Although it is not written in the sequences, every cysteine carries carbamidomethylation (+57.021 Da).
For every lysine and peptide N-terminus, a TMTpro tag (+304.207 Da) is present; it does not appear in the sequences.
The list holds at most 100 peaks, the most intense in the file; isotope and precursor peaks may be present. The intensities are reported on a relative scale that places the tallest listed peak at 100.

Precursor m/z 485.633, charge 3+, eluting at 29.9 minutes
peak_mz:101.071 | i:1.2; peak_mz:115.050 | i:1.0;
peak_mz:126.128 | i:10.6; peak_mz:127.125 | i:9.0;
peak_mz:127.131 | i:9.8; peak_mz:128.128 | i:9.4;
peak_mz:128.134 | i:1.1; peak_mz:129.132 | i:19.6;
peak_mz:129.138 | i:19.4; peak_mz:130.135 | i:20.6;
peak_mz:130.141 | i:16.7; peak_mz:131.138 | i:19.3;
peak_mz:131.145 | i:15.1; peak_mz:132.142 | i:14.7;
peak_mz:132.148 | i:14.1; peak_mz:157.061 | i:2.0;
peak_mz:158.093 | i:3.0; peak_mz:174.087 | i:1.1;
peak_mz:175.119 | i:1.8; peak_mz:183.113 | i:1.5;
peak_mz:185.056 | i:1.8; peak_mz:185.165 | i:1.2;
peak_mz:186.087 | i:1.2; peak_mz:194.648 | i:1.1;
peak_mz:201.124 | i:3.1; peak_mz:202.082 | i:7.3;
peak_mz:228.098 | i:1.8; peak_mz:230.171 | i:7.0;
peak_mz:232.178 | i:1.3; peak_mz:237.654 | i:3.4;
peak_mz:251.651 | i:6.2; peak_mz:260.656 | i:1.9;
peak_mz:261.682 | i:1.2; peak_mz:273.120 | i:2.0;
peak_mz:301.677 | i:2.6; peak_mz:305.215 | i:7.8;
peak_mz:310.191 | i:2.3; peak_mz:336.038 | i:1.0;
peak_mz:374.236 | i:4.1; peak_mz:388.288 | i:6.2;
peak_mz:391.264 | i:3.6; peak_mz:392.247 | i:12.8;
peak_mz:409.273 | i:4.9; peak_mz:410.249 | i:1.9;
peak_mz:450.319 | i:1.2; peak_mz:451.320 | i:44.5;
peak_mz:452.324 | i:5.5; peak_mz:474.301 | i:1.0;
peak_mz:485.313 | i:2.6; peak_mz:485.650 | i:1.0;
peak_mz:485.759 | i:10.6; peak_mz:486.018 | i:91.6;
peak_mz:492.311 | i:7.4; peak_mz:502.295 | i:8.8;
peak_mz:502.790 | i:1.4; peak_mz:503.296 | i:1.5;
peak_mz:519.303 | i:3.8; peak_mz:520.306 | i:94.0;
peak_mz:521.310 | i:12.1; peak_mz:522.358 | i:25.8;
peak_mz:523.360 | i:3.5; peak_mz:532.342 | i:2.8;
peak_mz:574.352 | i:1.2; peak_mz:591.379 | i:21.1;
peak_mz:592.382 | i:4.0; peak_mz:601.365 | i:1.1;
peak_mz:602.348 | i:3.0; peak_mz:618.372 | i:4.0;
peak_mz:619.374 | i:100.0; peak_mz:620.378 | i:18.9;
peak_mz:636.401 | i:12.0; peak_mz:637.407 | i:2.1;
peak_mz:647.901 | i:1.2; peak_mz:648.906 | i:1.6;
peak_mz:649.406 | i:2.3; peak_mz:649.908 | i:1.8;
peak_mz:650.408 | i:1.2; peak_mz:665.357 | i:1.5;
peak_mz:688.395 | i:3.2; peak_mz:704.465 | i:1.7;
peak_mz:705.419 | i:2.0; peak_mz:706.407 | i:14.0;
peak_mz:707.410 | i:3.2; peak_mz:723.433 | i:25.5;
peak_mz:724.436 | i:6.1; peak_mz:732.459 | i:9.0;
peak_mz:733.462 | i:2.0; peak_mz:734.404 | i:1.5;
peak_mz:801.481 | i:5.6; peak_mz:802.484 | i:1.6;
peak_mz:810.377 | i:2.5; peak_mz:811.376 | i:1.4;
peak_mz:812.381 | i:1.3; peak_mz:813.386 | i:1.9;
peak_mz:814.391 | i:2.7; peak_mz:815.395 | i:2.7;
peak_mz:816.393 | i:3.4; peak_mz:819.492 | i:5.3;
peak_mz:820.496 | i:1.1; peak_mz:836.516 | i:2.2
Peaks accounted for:
101.071	immonium Q
126.128	reporter ion
127.125	reporter ion
127.131	reporter ion
128.128	reporter ion
128.134	reporter ion
129.132	reporter ion
129.138	reporter ion
130.135	reporter ion
130.141	reporter ion
131.138	reporter ion
131.145	reporter ion
132.142	reporter ion
132.148	reporter ion
158.093	internal NA-CO
174.087	internal SN-CO
183.113	internal IS-H2O
186.087	internal NA
201.124	internal IS
202.082	internal SN
261.682	y2(2+)
273.120	internal SNA
305.215	cleaved tag
310.191	y3-NH3(2+)
392.247	b1
410.249	y5-NH3(2+)
451.320	y1
452.324	y1 M+1
492.311	a2
502.295	b2-H2O
503.296	b2-H2O M+1
520.306	b2
521.310	b2 M+1
522.358	y2
523.360	y2 M+1
591.379	a3
592.382	a3 M+1
601.365	b3-H2O
602.348	b3-NH3
619.374	b3
620.378	b3 M+1
636.401	y3
637.407	y3 M+1
704.465	a4
705.419	y4-H2O
706.407	y4-NH3
707.410	y4-NH3 M+1
723.433	y4
724.436	y4 M+1
732.459	b4
733.462	b4 M+1
801.481	b5-H2O
802.484	b5-H2O M+1
819.492	b5
820.496	b5 M+1
836.516	y5
Top hit: SQVISNAK
Match probability: 0.99
Formula: C51[13C]14H113N13[15N]4O19 | Calculated monoisotopic mass: 1453.8750 Da | Explained intensity: 77% | Cleavages seen: 7 of 7 | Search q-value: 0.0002 | Protein: Heat shock 70 kDa protein 4 (Hspa4, Q61316) | Protein positions: 54-61 | Residues the ladder does not order: none

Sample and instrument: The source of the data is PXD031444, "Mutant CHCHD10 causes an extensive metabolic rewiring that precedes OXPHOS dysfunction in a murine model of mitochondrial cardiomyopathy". Sample: Mus musculus. The sample: material: heart. The protein sample was treated with trypsin for digestion. The instrument in this experiment was Orbitrap Fusion Lumos; ions were fragmented by HCD.